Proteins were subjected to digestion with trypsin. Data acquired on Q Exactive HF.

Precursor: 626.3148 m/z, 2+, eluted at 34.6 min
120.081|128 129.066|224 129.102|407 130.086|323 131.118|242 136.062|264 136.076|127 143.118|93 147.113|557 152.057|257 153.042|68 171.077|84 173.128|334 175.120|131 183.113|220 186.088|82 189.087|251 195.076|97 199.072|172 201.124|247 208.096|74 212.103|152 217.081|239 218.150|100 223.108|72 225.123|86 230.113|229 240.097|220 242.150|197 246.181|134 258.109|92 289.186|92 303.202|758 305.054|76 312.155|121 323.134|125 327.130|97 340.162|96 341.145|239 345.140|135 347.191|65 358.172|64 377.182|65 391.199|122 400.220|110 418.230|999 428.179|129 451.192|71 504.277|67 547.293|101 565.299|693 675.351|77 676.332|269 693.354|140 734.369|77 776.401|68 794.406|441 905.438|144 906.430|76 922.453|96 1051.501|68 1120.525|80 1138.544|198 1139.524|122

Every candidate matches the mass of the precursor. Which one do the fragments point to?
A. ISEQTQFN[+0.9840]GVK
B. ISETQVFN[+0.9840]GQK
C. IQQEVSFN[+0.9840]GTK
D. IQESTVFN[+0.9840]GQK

A

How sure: very high, 99%
Identified fragments: {"y1 +K": 147.113, "y2 +V": 246.181, "y3 +G": 303.202, "y4 +N[+0.9840]": 418.230, "y5 +F": 565.299, "y6 +Q": 693.354, "y7 +T": 794.406, "y8 +Q": 922.453, "y9 +E": 1051.501, "y10 +S": 1138.544, "b2 +IS": 201.124, "y1-H2O": 129.102, "y1-NH3": 130.086, "y4-H2O": 400.220, "y6-NH3": 676.332, "y7-H2O": 776.401, "y8-NH3": 905.438, "y10-H2O": 1120.525, "b2-H2O": 183.113, "b3-H2O": 312.155, "a2": 173.128, "internal SE-CO": 189.087, "internal SE-H2O": 199.072, "internal QT-H2O": 212.103, "internal SE": 217.081, "internal QT": 230.113, "internal EQ-H2O": 240.097, "internal EQ": 258.109, "internal SEQ-H2O": 327.130, "internal QTQ-H2O": 340.162, "internal SEQ": 345.140, "internal QTQ": 358.172, "internal TQF": 377.182, "immonium F": 120.081}